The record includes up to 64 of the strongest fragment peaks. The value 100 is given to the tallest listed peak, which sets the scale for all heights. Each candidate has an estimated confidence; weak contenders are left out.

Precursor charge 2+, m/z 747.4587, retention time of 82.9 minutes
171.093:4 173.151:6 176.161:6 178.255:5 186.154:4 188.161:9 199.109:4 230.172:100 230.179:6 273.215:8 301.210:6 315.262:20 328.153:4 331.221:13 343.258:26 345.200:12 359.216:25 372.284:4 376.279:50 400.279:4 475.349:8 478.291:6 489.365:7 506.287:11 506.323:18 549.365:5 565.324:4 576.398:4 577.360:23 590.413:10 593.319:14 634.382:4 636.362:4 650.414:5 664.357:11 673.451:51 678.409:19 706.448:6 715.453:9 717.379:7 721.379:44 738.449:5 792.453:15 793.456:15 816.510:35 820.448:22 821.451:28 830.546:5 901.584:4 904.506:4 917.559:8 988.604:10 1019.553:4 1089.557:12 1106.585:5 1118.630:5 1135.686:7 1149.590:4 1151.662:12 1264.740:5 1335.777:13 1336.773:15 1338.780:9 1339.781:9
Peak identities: 376.279 y1 +K(+229.16); 489.365 y2 +I; 590.413 y3 +T; 816.510 y5 +PE; 917.559 y6 +T; 988.604 y7 +A; 1151.662 y8 +Y; 343.258 b1 +(+229.16)-I; 506.323 b2 +Y; 577.360 b3 +A; 678.409 b4 +T; 904.506 b6 +PE; 1118.630 b8 +TI; 315.262 a1; 549.365 a3; 650.414 a4; 738.449 parent-H2O 2+; 328.153 internal-TPE; 230.172 tag ion
Match: (+229.16)-IYATPETIK(+229.16)
Reliability: 99%
Modified residues: a TMT 6/10/11-plex tag on the N-terminus and a TMT 6/10/11-plex tag on K9; Calculated monoisotopic mass: 1492.8907 Da; Precursor mass error: +8.1 ppm; Share of listed intensity explained: 44%; Cleavages seen: 7 of 8; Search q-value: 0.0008; Protein's organism: Desulfitobacterium hafniense; Precursor neutral mass: 1492.903 Da; Order not fixed by the main ion series: P5-E6
Likely co-fragmented peptide: (+229.16)-EFSAGVPTVK(+229.16), 2+, precursor 746.95. Ions: 475.349 y2; 506.287 b2; 576.398 y3; 593.319 b3; 664.357 b4; 673.451 y4; 721.379 b5; 820.448 b6

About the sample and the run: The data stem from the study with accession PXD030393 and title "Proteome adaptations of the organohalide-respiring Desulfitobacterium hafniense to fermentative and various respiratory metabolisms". The sample material stems from Desulfitobacterium hafniense DCB-2. Experimental condition: strain: DCB-2; material: cells; extract: OFF-Gel peptide fraction; fraction: 06. Cleaved with trypsin. The measurements used Orbitrap Fusion Lumos as the mass spectrometer and HCD for fragmentation.